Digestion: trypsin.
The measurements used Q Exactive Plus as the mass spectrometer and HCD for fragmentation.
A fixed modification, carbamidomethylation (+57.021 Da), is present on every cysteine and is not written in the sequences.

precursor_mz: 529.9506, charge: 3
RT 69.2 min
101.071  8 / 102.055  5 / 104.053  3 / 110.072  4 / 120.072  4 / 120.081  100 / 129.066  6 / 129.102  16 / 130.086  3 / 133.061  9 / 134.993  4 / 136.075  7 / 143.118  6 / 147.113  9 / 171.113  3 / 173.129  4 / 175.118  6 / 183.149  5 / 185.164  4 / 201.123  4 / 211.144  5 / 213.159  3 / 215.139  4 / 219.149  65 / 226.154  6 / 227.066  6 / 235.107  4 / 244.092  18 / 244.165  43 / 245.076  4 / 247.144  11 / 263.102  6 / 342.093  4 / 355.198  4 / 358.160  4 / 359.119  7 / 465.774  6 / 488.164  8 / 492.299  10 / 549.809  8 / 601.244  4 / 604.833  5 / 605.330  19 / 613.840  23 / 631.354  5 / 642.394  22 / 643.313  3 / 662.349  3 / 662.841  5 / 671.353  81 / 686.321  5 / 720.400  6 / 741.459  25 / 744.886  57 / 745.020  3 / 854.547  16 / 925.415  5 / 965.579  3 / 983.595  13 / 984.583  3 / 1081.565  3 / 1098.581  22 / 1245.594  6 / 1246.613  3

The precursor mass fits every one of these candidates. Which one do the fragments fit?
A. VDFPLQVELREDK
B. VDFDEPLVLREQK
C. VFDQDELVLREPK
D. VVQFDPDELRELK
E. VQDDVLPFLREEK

The answer is C. Matches (b and y ions) = 3 for A, 3 for B, 12 for C, 2 for D and 2 for E.

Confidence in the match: 99%
Identified fragments: imm(Q) 101.07, imm(E) 102.06, imm(F) 120.08, y_1-H2O 129.10, y_1-NH3 130.09, y_1 147.11, LV-CO internal 185.16, LV internal 213.16, a_2 219.15, y_2-H2O 226.15, DE-H2O internal 227.07, FD-CO internal 235.11, DQ internal 244.09, y_2 244.17, DE internal 245.08, b_2 247.14, FD internal 263.10, y_3-H2O 355.20, DEL internal 358.16, DQD internal 359.12, DQDE internal 488.16, y_8++ 492.30, y_9++ 549.81, y_10-H2O++ 604.83, y_10-NH3++ 605.33, y_10++ 613.84, y_5 642.39, y_11-H2O++ 662.35, y_11-NH3++ 662.84, y_11++ 671.35, y_6 741.46, y_12++ 744.89, y_7 854.55, y_8-H2O 965.58, y_8 983.60